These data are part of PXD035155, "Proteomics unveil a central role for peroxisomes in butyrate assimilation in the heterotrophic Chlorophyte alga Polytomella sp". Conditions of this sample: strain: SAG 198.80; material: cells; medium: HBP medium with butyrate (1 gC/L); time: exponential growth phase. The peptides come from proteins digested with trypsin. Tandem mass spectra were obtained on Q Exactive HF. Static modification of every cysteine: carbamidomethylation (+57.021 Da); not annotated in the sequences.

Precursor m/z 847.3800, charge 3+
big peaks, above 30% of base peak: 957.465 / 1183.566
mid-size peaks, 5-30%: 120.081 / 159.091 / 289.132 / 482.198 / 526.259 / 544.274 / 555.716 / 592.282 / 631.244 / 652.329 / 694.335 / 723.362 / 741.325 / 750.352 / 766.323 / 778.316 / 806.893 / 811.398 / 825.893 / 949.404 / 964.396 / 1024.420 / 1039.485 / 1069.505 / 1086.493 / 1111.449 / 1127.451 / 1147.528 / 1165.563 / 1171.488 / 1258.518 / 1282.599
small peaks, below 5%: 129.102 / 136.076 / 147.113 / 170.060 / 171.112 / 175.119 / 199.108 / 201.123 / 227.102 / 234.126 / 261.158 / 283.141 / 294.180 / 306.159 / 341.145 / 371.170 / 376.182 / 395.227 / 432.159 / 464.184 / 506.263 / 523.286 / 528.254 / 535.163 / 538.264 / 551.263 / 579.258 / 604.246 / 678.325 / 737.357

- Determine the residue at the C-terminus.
  Lysine, i.e. K.

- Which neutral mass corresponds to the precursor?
  In daltons, 2539.118, from (m/z − 1.00728) × 3.

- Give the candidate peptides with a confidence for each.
  WFDTNYHYMVPEFSAEQTFK (99%)

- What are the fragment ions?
  - F immonium, 120.081
- y1-H2O, 129.102
- Y immonium, 136.076
- y1, 147.113
- W immonium, 159.091
- internal PE-CO, 199.108
- internal PE, 227.102
- y2, 294.180
- a2, 306.159
- y3, 395.227
- y4-NH3, 506.263
- y4, 523.286
- b8-NH3^2+, 555.716
- y10^2+, 592.282
- y5, 652.329
- y6, 723.362
- y8, 957.465
- b7, 964.396
- y9, 1086.493
- b8, 1127.451
- y10-H2O, 1165.563
- y10, 1183.566